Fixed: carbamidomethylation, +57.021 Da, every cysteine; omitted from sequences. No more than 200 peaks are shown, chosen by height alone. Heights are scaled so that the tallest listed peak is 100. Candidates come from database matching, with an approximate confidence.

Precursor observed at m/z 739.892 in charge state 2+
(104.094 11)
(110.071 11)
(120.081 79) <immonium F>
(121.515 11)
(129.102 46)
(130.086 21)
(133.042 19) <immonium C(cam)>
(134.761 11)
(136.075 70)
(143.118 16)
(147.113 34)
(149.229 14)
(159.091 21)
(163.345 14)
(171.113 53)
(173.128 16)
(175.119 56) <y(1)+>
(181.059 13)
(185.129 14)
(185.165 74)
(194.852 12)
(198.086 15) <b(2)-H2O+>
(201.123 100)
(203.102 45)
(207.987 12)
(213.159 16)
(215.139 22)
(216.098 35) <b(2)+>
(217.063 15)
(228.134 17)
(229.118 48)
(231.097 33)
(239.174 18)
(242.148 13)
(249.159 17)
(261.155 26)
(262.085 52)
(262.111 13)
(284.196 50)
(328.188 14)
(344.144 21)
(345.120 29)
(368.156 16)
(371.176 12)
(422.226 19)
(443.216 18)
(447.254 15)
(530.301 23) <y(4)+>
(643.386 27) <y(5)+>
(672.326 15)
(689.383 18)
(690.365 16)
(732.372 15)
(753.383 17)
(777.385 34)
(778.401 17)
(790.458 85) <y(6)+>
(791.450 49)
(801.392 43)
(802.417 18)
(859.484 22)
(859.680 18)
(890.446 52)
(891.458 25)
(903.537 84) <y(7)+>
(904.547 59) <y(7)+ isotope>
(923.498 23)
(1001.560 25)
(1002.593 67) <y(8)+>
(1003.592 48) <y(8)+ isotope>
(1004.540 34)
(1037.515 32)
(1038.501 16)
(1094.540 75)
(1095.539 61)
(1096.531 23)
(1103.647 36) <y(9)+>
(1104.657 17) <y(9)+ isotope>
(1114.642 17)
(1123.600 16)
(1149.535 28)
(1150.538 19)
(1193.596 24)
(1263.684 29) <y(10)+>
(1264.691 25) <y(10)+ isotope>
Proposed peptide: TNCTVIFINQLR
Posterior probability: 99%
Matched intensity: 28%; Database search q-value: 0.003

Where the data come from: Metaproteomics of free-living bacterioplankton (0.2–3 µm) during a North Sea spring phytoplankton bloom, sampled at 7 am and 9 pm on three consecutive days to resolve semi-diurnal changes, plus single morning samples six days before and four days after to capture longer-term changes. Each filter was analysed in replicate by gel fractionation LC-MS/MS. Sample details: organism: bacterioplankton community (unclassified bacteria); material: seawater, 0.2-3 µm filter fraction (free-living bacteria); setting: coastal North Sea, 1 m depth, spring phytoplankton bloom; time: sampling day 7; time of day: 9 pm (late); fraction: gel slice 19. Digestion protease: trypsin. Spectra were acquired by HCD fragmentation; the instrument was Q Exactive.